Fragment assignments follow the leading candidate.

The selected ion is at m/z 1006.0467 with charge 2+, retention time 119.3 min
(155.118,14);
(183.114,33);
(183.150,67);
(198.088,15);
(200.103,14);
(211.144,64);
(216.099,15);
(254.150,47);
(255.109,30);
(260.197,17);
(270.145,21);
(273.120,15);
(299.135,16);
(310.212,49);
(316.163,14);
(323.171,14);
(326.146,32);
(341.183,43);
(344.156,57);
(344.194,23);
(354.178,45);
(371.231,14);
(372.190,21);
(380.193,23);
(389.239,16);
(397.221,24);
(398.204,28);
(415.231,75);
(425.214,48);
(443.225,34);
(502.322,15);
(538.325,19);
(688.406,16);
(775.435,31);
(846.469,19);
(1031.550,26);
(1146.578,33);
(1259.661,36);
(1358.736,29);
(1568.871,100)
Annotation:
y2 +LK: 260.20
y3 +E: 389.24
y4 +I: 502.32
y5 +W: 688.41
y6 +S: 775.44
y7 +A: 846.47
y9 +NA: 1031.55
y10 +D: 1146.58
y11 +L: 1259.66
y12 +V: 1358.74
y14 +PI: 1568.87
b3 +AGA: 200.10
b5 +SG: 344.16
b6 +V: 443.23
y3-18: 371.23
b5-18: 326.15
b6-18: 425.21
a5: 316.16
a6: 415.23
internal-PI-28: 183.15
internal-GAS-18: 198.09
internal-PI: 211.14
internal-GAS: 216.10
internal-GVP: 254.15
internal-GASG: 273.12
internal-VPI: 310.21
internal-SGVP: 341.18
internal-PIVLD: 538.33
Plausible peptides:
- AGASGVPIVLDNAASWIELK	very high, 99%
Modified residues: none
Molecular formula: C91H147N23O28
Precursor mass error: +0.1 ppm
Intensity explained: 77%
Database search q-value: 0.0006
Precursor neutral mass: 2010.079 Da
Order not fixed by the main ion series: A1-A3, S4-G5, P7-I8, N12-A13, L19-K20

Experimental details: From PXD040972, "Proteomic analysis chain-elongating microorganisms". Protein cleavage by trypsin. Data were collected with HCD fragmentation on Q Exactive.